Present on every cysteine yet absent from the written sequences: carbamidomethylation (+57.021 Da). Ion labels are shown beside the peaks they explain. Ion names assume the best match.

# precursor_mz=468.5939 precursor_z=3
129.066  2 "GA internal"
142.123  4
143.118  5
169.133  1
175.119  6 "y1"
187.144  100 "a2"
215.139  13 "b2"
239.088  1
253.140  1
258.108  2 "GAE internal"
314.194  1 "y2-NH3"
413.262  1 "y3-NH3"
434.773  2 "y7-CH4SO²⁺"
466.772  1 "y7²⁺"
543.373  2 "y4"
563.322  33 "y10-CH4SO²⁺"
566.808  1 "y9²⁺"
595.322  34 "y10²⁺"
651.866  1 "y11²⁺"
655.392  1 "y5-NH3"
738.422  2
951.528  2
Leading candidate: TIGAELM(ox)ELVRR, probability 0.99
Elemental formula: C59H106N18O19S | Mass error: -0.3 ppm | Matched intensity: 93% | Backbone bonds with an ion: 6 of 11 | Species: Homo sapiens | Precursor neutral mass: 1402.760 Da | Order not shown by the fragments: A4-E5, L6-E8, L9-R11

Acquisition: The material is from Homo sapiens. Enzyme: trypsin. How were the ions fragmented? By HCD.